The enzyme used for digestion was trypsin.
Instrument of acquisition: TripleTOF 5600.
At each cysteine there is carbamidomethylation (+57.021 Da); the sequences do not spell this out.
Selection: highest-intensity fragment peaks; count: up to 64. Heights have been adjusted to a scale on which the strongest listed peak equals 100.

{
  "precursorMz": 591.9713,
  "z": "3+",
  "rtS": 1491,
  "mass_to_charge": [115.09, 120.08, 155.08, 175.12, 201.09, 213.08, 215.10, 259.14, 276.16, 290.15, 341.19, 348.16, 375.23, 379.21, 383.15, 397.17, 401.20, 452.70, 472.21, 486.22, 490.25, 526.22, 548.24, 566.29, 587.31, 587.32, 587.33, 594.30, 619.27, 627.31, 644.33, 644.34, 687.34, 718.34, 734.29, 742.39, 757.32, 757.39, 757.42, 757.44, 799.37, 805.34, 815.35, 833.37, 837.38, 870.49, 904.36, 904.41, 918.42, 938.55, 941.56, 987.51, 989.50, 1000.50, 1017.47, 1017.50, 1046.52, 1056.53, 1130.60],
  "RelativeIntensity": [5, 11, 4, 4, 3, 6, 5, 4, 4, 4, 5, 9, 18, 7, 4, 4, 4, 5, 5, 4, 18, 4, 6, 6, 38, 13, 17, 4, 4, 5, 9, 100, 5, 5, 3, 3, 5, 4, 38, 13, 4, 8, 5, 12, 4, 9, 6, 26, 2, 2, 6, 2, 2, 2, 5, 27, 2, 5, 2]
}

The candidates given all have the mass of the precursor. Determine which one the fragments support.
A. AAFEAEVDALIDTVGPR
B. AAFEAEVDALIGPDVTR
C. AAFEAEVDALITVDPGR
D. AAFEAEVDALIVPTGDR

AAFEAEVDALIGPDVTR, choice B.

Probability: 99%
What each peak is: 175.12 -> y1, 375.23 -> y3, 490.25 -> y4, 587.32 -> y5, 644.34 -> y6, 757.42 -> y7, 379.21 -> y7++, 870.49 -> y8, 941.56 -> y9, 290.15 -> b3, 619.27 -> b6, 718.34 -> b7, 833.37 -> b8, 904.41 -> b9, 1017.50 -> b10, 259.14 -> y2-NH3, 627.31 -> y6-NH3, 472.21 -> b5-H2O, 815.35 -> b8-H2O, 115.09 -> a2, 989.50 -> a10, 201.09 -> int(EA), 215.10 -> int(VD), 348.16 -> int(AFE)